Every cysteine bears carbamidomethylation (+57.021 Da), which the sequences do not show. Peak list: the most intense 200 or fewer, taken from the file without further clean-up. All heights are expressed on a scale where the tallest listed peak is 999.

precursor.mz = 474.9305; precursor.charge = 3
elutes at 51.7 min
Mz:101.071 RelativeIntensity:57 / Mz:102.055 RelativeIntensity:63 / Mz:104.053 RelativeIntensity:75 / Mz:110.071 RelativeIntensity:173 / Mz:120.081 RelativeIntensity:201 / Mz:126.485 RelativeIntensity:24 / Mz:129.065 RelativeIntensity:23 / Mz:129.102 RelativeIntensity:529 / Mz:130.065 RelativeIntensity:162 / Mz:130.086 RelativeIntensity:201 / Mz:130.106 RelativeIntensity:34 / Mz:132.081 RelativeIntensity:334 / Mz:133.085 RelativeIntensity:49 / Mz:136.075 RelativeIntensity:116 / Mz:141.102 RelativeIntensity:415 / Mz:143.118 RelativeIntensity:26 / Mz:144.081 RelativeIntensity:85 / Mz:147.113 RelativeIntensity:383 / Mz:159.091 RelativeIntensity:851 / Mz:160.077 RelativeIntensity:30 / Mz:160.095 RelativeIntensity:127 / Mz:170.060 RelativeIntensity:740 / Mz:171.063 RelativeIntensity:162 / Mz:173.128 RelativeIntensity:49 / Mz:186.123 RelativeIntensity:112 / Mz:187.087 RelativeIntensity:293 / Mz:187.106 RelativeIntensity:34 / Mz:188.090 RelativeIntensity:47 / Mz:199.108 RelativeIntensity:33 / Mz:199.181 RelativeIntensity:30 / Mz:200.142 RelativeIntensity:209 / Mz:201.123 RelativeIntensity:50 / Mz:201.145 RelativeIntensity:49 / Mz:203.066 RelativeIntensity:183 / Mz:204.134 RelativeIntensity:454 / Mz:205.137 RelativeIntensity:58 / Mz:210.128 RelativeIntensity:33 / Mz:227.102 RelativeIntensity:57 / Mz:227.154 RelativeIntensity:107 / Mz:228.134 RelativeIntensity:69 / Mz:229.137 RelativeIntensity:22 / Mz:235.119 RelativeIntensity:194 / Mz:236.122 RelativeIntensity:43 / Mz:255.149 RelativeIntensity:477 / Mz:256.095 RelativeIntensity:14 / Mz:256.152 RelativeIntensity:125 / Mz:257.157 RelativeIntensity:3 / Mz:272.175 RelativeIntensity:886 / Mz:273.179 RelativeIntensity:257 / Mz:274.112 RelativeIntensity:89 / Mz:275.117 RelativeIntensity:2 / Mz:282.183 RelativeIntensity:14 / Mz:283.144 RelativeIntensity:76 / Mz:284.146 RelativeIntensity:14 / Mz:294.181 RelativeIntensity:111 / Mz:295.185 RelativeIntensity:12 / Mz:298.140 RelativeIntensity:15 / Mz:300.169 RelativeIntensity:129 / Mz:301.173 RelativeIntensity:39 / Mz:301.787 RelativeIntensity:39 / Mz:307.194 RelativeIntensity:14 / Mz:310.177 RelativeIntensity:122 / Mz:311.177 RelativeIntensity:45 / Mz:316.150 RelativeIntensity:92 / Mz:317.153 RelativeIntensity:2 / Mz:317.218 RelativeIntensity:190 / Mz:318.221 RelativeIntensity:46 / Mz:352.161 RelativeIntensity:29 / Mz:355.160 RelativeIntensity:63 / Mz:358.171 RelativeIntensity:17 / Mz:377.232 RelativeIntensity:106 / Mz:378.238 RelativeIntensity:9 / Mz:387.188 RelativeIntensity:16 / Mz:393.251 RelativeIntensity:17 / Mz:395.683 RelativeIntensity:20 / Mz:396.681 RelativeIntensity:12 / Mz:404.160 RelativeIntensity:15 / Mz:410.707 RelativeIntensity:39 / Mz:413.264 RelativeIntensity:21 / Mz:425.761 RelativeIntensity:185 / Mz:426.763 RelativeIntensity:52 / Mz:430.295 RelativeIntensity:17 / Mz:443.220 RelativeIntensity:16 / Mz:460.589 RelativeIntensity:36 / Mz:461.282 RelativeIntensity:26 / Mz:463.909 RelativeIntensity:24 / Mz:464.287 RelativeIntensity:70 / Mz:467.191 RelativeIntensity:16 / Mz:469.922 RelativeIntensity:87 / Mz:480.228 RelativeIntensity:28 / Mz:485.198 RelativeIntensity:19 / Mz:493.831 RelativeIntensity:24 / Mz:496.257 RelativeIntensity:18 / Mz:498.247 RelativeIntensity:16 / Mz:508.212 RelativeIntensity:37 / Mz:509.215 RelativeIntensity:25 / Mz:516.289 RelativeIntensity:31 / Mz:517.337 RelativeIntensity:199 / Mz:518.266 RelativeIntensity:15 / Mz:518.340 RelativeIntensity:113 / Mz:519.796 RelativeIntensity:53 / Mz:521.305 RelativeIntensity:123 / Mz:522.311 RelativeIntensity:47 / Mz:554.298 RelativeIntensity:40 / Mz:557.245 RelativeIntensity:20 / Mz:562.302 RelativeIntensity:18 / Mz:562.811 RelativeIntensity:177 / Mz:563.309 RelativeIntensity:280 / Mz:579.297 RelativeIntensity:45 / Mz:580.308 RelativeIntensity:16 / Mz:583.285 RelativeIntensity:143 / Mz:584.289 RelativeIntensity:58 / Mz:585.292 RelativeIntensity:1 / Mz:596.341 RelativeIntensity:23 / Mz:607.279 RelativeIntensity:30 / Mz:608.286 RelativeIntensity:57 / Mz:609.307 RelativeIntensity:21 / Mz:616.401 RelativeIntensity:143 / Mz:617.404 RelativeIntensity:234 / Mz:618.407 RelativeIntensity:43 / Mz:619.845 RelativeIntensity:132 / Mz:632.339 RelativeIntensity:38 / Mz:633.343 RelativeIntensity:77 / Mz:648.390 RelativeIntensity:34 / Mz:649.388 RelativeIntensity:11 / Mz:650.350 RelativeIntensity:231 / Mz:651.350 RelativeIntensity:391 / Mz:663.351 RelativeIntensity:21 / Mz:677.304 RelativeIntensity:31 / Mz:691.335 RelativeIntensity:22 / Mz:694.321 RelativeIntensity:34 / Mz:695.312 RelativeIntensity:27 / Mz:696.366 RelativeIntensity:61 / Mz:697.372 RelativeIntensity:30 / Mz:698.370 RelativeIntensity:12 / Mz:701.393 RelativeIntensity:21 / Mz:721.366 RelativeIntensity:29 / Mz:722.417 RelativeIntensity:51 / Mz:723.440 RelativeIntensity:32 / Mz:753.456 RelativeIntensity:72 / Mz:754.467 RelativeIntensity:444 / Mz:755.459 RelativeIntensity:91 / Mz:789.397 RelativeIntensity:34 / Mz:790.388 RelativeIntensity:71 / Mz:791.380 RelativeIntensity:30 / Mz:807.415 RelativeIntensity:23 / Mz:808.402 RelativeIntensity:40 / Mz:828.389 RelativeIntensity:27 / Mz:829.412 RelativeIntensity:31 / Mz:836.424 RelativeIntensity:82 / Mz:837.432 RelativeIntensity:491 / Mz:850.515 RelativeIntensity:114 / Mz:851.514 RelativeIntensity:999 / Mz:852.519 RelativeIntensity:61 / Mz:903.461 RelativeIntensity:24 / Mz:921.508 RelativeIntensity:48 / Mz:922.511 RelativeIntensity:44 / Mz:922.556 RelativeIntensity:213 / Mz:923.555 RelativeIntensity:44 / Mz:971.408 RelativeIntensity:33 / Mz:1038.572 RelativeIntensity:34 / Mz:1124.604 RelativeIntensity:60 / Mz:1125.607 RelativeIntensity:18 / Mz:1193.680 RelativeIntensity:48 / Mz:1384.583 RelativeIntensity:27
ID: WISDAPHVSILGK
Certainty: almost certain
Explained intensity: 33% | Cleavages seen: 10 of 12 | From protein: Presequence protease, mitochondrial (SMACR_03974, A0A8S9A2H5) | Protein positions: 443-455
Peaks accounted for: 110.071 = imm. H | 129.102 = y1-H2O | 130.086 = y1-NH3 | 130.106 = y1-H2O M+1 | 147.113 = y1 | 159.091 = imm. W | 160.095 = imm. W M+1 | 186.123 = y2-H2O | 187.106 = y2-NH3 | 204.134 = y2 | 205.137 = y2 M+1 | 272.175 = a2 | 273.179 = a2 M+1 | 298.140 = int(ISD-H2O) | 300.169 = b2 | 301.173 = b2 M+1 | 316.150 = int(ISD) | 317.153 = int(ISD) M+1 | 317.218 = y3 | 318.221 = y3 M+1 | 377.232 = y7++ | 387.188 = int(ISDA) | 425.761 = y8++ | 430.295 = y4 | 461.282 = y9++ | 517.337 = y5 | 518.340 = y5 M+1 | 562.302 = y11++ | 616.401 = y6 | 753.456 = y7 | 850.515 = y8

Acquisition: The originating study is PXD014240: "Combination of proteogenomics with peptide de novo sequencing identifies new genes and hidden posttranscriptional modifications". Organism(s): Sordaria macrospora. Experimental condition: strain: R19027 (wild type); genotype: wild type; genome: PRJNA391581; material: mycelium; time: 7 days; medium: BMM liquid medium; method: trypsin digestion, pH 8. Digestion of the proteins employed trypsin.